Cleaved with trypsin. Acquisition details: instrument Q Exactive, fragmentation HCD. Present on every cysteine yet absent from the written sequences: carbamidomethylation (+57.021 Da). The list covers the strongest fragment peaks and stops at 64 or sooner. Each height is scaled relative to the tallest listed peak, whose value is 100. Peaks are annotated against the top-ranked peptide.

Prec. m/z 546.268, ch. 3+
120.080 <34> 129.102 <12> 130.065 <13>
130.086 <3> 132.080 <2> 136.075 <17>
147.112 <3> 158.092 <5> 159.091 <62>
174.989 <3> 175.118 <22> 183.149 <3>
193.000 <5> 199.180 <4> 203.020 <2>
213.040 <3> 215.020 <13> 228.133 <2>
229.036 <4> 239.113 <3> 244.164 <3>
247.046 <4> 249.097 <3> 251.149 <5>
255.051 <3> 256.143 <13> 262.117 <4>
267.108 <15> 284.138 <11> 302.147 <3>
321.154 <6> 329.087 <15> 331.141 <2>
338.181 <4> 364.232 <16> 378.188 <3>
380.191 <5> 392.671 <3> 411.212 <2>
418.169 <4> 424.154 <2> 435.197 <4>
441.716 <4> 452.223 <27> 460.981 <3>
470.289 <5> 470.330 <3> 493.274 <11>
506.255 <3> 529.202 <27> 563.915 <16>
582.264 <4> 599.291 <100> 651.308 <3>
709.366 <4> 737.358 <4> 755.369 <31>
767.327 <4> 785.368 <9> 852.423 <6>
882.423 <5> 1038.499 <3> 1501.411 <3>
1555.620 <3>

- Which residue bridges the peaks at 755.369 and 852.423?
  Difference 97.054, in line with proline (P) (residue mass 97.053).

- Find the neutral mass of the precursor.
  1635.782 Da; that is (m/z − 1.00728) times 3.

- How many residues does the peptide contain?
  Residues: 12.

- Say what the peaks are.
  y1 175.118 | y2 338.181 | y3 452.223 | y4 599.291 | y5 785.368 | y6 882.423 | y6++ 441.716 | b3 364.232 | b4 493.274 | b6 755.369 | b6++ 378.188 | b7 852.423 | b8 1038.499 | y1-NH3 158.092 | y2-NH3 321.154 | y3-NH3 435.197 | y4-NH3 582.264 | b6-H2O 737.358 | a2 199.180 | int HE-CO 239.113 | int HE-H2O 249.097 | int IH 251.149 | int PW-CO 256.143 | int FN 262.117 | int HE 267.108 | int PW 284.138 | int IHE 380.191 | int HEFD 529.202 | Imm-F 120.080 | Imm-Y 136.075 | Imm-W 159.091

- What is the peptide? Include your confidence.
  IIHEFDPWFNYR [very strong]

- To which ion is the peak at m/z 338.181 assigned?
  The m/z 338.181 peak is y2, meaning the last 2 residues (YR), charge 1+.